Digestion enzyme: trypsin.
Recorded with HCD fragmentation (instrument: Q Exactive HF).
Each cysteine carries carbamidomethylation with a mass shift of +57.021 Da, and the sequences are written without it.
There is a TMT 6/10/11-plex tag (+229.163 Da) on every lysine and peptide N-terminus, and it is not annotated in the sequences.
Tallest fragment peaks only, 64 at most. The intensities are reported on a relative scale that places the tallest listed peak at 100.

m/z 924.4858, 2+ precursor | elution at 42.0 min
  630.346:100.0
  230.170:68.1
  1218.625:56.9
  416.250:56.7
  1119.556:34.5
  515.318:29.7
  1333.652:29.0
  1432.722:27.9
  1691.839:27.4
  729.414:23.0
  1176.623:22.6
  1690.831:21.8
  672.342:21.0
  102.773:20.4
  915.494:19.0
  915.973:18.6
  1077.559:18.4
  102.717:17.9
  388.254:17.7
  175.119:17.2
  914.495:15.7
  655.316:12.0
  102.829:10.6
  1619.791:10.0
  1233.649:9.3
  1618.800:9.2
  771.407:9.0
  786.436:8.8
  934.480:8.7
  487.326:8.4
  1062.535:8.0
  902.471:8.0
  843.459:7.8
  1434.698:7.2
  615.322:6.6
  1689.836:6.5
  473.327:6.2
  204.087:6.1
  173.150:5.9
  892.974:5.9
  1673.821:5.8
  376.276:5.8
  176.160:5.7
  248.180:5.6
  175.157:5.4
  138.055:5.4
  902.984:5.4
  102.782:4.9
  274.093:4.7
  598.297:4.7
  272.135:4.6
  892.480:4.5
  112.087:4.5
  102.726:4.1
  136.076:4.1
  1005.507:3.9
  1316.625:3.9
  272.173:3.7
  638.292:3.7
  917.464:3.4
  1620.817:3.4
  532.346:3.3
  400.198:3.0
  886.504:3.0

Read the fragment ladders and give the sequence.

The neutral mass is 1846.957 Da for the 2+ precursor at m/z 924.4858.

Reading the y ions from the C-terminus, with water plus a proton (19.018) as the start:
y1 175.119: +156.101 = R
y? 615.322: +440.203 = an unassigned stretch
y? 672.342: +57.020 = G
y? 771.407: +99.065 = V
y? 934.480: +163.073 = Y
y? 1005.507: +71.027 = A
y? 1062.535: +57.028 = G
y? 1119.556: +57.021 = G
y? 1218.625: +99.069 = V
y? 1333.652: +115.027 = D
y? 1432.722: +99.070 = V
Taking the last y ion from MH+ leaves 415.24 = W with the terminal +229.16

We read the b series from the N-terminus, starting from a proton (1.007):
b1 416.250: +415.243 = W with the terminal +229.16
b2 515.318: +99.068 = V
b3 630.346: +115.028 = D
b4 729.414: +99.068 = V
b5 786.436: +57.022 = G
b6 843.459: +57.023 = G
b7 914.495: +71.036 = A
b8 1077.559: +163.064 = Y
b9 1176.623: +99.064 = V
b10 1233.649: +57.026 = G

What the steps support is WVDVGGAYVG[gap 440.203]R; they leave the rest open.

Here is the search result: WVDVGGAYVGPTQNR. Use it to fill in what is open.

PTQN weighs 440.202, for the gap of 440.203.
The whole peptide comes to 1846.953 Da, against 1846.957 measured.

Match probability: 99%
Fragment annotation:
mz,ion
175.119,y1+ +R
615.322,y5+
672.342,y6+ +G
771.407,y7+ +V
934.480,y8+ +Y
1005.507,y9+ +A
1062.535,y10+ +G
1119.556,y11+ +G
1218.625,y12+ +V
1333.652,y13+ +D
1432.722,y14+ +V
416.250,b1+ +W
515.318,b2+ +V
630.346,b3+ +D
729.414,b4+ +V
786.436,b5+ +G
843.459,b6+ +G
914.495,b7+ +A
1077.559,b8+ +Y
1176.623,b9+ +V
1233.649,b10+ +G
272.135,y2-NH3+
400.198,y3-NH3+
598.297,y5-NH3+
655.316,y6-NH3+
1316.625,y13-NH3+
388.254,a1+
487.326,a2+
886.504,a7+
915.973,prec-NH3++
112.087,immonium R-NH3
136.076,immonium Y
230.170,whole tag